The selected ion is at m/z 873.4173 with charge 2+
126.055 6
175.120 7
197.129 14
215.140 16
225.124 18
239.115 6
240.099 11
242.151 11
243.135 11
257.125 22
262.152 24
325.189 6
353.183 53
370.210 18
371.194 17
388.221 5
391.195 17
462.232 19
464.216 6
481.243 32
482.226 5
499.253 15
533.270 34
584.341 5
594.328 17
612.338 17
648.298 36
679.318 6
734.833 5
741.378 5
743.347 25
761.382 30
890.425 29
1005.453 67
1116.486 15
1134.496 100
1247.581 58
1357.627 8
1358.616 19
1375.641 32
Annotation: y1 = 175.120, a2 = 215.140, b2-18 = 225.124, internal-LQ = 242.151, b2 = 243.135, internal-QQ = 257.125, y2 = 262.152, b3-18 = 353.183, internal-LQQ = 370.210, b3 = 371.194, y3 = 391.195, y4 = 462.232, b4-18 = 481.243, b4-17 = 482.226, b4 = 499.253, y5 = 533.270, a5 = 584.341, b5-18 = 594.328, b5 = 612.338, y6 = 648.298, y12-18(2+) = 679.318, b6 = 741.378, y13-18(2+) = 743.347, y7 = 761.382, y8 = 890.425, y9 = 1005.453, y10-18 = 1116.486, y10 = 1134.496, y11 = 1247.581, y12-18 = 1357.627, y12-17 = 1358.616, y12 = 1375.641
Interpretation: ELQQIEDELDAAESR (high)
Intensity explained: 93%
Cleavages seen: 13 of 14
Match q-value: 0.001
Order taken from the database: E1-L2

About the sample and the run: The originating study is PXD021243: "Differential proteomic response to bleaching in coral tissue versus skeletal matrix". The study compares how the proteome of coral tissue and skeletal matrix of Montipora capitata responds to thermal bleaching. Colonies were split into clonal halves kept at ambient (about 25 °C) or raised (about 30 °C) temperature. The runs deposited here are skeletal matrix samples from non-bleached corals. Sample conditions: organism: Montipora capitata; material: skeletal matrix; treatment: non-bleached. Enzyme: trypsin. Setup: Q Exactive, HCD.